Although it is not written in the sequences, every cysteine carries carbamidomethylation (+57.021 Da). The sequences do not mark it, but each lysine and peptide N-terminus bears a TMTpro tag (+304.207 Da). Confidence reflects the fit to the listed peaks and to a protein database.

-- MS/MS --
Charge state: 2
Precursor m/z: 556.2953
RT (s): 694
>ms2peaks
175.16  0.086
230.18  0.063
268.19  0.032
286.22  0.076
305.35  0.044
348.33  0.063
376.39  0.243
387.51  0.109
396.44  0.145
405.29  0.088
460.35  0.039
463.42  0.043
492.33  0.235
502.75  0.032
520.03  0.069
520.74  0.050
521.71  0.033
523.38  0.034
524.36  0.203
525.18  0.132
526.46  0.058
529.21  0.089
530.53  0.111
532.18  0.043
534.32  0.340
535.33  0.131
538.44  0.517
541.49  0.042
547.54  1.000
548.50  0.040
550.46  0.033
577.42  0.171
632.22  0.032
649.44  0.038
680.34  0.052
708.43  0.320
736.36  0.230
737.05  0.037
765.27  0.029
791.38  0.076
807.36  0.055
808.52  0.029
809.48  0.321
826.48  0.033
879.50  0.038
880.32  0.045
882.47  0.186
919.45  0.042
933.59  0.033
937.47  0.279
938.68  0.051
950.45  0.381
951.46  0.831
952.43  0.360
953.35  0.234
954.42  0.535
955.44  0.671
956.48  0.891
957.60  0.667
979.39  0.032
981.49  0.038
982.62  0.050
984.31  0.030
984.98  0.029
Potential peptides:
1. ASNMTQR	99%
Modified residues: only the fixed ones
Molecular formula: C38[13C]7H79N13[15N]2O15S
Monoisotopic mass: 1110.5776 Da
Mass error: -1.4 ppm
Bond coverage: 6 of 6
Source protein: Lipopolysaccharide-responsive and beige-like anchor protein (LRBA, P50851)
Observed mass: 1110.576 Da
Order taken from the database: none
Marked peaks:
175.16 → y1
268.19 → y4 2+
286.22 → y2-NH3
348.33 → a1
376.39 → b1
463.42 → b2
535.33 → y4
547.54 → p-H2O 2+
577.42 → b3
649.44 → y5
708.43 → b4
736.36 → y6
791.38 → b5-H2O
809.48 → b5
919.45 → b6-H2O
937.47 → b6

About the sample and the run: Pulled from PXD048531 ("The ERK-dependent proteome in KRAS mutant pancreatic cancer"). In terms of species, the sample is from Homo sapiens. The sample: material: cultured cells; health: pancreatic ductal adenocarcinoma (KRAS mutant); extract: total peptides (global proteome); multiplexed conditions: SCH772984 1 uM vs vehicle (DMSO), 1 h and 24 h; fraction: 15. Digestion enzyme: trypsin. For these measurements the instrument was Orbitrap Fusion Lumos and fragmentation was done by CID. Fragment m/z values are accurate only to about 0.5.